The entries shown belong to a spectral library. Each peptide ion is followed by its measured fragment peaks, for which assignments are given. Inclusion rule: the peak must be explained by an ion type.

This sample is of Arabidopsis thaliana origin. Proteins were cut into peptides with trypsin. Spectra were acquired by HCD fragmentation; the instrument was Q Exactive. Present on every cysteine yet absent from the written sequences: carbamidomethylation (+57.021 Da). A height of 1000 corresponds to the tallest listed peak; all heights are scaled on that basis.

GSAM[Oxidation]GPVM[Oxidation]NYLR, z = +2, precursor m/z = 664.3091
(155.082 : 128) = internal GP
(175.119 : 240) = y1
(198.087 : 706) = b3-H2O
(205.064 : 130) = internal M[Oxidation]G
(216.097 : 404) = b3
(219.080 : 120) = internal AM[Oxidation]
(288.203 : 171) = y2
(345.122 : 164) = b4-H2O
(356.157 : 135) = b5-CH4SO
(451.265 : 125) = y3
(454.734 : 177) = y7(2+)
(483.243 : 111) = y8(2+)
(565.309 : 208) = y4
(648.343 : 257) = y5-CH4SO
(712.341 : 185) = y5
(844.467 : 421) = y7-CH4SO
(901.489 : 974) = y8-CH4SO
(908.460 : 488) = y7
(965.483 : 1000) = y8
Confidence in the match: 0.99